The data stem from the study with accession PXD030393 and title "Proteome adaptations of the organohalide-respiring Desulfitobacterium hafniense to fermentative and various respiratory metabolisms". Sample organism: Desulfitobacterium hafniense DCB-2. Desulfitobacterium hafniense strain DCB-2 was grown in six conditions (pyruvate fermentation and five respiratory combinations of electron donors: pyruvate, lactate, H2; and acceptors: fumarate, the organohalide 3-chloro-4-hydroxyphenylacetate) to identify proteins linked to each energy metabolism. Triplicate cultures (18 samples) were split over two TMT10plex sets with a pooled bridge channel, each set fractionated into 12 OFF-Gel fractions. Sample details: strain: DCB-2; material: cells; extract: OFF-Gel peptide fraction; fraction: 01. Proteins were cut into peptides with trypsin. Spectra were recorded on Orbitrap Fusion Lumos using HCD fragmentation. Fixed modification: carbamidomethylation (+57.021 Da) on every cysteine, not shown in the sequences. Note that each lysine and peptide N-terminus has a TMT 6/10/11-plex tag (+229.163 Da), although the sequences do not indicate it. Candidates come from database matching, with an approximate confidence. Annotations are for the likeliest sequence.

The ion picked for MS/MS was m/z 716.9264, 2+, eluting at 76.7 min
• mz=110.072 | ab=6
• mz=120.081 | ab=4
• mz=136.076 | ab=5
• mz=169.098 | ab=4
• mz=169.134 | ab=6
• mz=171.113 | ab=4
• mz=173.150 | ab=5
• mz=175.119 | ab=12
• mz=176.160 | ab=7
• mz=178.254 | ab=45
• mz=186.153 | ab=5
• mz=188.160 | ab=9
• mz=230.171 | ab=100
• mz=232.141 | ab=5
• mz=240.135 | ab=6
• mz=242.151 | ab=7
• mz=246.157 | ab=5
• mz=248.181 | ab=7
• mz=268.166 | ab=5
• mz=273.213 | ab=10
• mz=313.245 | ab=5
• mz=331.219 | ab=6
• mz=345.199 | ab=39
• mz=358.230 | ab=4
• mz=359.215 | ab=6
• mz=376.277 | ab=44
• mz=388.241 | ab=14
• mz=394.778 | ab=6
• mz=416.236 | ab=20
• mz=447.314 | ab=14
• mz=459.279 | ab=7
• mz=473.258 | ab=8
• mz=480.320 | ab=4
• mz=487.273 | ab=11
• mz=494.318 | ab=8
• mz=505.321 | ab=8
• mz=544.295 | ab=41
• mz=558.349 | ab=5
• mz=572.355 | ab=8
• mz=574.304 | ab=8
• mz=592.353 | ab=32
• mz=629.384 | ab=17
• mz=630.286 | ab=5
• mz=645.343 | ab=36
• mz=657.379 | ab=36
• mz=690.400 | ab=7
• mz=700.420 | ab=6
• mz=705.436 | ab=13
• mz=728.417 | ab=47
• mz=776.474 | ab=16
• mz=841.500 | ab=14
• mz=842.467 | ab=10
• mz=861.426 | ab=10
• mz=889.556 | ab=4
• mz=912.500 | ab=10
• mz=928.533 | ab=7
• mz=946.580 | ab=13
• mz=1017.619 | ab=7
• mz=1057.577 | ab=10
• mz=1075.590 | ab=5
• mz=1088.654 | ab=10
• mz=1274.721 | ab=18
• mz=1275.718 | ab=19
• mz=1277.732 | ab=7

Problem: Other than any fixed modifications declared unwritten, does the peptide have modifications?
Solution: Modifications to report: none.

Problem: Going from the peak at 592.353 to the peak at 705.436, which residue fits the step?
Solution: The gap equals 113.083 and corresponds to leucine or isoleucine (L/I), which has a residue mass of 113.084.

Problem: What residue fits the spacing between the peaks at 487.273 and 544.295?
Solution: The gap equals 57.022 and corresponds to glycine (G), which has a residue mass of 57.021.

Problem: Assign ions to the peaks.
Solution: 376.277 -> y1+; 505.321 -> y2+; 592.353 -> y3+; 705.436 -> y4+; 776.474 -> y5+; 889.556 -> y6+; 946.580 -> y7+; 1017.619 -> y8+; 1088.654 -> y9+; 345.199 -> b1+; 416.236 -> b2+; 487.273 -> b3+; 544.295 -> b4+; 657.379 -> b5+; 728.417 -> b6+; 841.500 -> b7+; 928.533 -> b8+; 1057.577 -> b9+; 388.241 -> a2+; 459.279 -> a3+; 629.384 -> a5+; 700.420 -> a6+; 171.113 -> int GL; 242.151 -> int AGL; 230.171 -> cleaved tag

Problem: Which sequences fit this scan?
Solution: DAAGLAISEK [near certain, 99%]

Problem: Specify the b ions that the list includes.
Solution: b1, b2, b3, b4, b5, b6, b7, b8 and b9.

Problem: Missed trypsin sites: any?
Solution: It has none.